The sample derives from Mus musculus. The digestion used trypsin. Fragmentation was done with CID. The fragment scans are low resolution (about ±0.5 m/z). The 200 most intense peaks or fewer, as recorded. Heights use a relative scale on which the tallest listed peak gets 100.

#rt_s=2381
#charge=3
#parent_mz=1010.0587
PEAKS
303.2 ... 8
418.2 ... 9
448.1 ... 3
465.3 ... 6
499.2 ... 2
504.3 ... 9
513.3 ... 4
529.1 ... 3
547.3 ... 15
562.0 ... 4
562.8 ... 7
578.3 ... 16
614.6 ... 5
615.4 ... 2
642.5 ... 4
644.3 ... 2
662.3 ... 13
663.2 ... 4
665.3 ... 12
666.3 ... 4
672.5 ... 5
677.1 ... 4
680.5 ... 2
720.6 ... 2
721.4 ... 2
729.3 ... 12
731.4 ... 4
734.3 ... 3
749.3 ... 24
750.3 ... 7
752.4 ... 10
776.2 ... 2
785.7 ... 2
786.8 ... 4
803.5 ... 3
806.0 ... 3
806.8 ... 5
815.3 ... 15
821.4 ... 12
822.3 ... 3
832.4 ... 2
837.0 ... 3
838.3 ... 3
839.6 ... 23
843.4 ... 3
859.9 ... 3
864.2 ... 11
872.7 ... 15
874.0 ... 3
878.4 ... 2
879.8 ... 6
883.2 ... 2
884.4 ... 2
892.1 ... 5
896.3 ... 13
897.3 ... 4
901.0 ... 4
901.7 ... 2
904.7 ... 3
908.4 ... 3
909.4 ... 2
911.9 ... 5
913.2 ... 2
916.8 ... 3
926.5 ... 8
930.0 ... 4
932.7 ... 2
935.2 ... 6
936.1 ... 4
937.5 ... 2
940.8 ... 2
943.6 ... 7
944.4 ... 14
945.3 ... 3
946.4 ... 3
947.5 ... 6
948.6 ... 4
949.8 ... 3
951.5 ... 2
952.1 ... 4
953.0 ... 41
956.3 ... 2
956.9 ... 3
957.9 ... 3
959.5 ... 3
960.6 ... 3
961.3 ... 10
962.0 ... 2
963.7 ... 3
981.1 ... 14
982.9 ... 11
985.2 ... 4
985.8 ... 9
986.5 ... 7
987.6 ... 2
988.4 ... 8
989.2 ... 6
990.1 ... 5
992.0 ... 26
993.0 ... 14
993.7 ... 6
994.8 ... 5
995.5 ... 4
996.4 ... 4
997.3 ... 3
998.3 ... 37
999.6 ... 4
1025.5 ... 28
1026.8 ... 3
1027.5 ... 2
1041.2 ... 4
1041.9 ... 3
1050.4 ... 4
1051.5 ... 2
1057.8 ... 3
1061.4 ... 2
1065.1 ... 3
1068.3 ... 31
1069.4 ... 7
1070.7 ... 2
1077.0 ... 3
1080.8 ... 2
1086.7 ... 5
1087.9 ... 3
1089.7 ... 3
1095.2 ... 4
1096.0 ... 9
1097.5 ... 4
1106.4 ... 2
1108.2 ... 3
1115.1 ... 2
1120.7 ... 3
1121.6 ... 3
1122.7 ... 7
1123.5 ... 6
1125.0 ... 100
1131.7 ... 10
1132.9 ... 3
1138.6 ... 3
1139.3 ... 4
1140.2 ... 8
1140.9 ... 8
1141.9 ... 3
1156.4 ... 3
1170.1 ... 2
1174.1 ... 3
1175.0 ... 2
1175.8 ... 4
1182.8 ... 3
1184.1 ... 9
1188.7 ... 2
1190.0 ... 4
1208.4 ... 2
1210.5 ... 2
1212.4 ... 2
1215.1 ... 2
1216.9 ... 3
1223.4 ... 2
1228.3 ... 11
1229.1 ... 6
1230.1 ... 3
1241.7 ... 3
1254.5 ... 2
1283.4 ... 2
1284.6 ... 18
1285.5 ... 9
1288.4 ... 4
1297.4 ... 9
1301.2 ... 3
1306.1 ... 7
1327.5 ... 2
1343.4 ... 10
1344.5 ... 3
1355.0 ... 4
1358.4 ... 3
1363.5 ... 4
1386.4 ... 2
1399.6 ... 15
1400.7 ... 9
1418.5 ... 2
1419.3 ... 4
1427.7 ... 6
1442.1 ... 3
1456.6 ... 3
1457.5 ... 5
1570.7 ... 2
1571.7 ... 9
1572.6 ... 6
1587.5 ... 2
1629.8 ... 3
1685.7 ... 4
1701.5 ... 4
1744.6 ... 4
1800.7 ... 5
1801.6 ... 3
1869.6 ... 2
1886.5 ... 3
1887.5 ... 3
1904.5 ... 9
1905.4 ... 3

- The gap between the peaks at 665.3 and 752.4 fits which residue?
  Observed difference: 87.1. Matching residue: serine (S). Residue mass: 87.0.

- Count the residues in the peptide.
  Its length is 23 residues.

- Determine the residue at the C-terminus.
  Arginine (R)

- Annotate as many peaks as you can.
  y2 +QR: 303.2
y3 +D: 418.2
y4 +E: 547.3
y5 +D: 662.3
y6 +S: 749.3
y7 +M[Oxidation]: 896.3
y9 +GD: 1068.3
y10 +C[Carbamidomethyl]: 1228.3
y11 +D: 1343.4
y12 +N: 1457.5
y12++: 729.3
y14++ +GD: 815.3
y15 +D: 1744.6
y15++: 872.7
y16 +C[Carbamidomethyl]: 1904.5
y16++: 953.0
b1 +[TMTpro]-C[Carbamidomethyl]: 465.3
b2 +I: 578.3
b3 +S: 665.3
b4 +S: 752.4
b5 +S: 839.6
b6 +W: 1025.5
b8 +VC[Carbamidomethyl]: 1284.6
b9 +D: 1399.6
b10 +G: 1456.6
b11 +D: 1571.7
b12 +N: 1685.7
b13 +D: 1800.7
b14++ +C[Carbamidomethyl]: 981.1
b18++: 1184.1
y9-H2O: 1050.4
b5-H2O: 821.4
b17-H2O++: 1131.7
b3 iso1: 666.3
y6 iso1: 750.3
b5-H2O iso1: 822.3
y7 iso1: 897.3
y9-H2O iso1: 1051.5
y9 iso1: 1069.4
b8 iso1: 1285.5
y11 iso1: 1344.5
b9 iso1: 1400.7
b13 iso1: 1801.6
y16 iso1: 1905.4

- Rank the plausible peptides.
  [TMTpro]-C[Carbamidomethyl]ISSSWVC[Carbamidomethyl]DGDNDC[Carbamidomethyl]GDM[Oxidation]SDEDQR 99%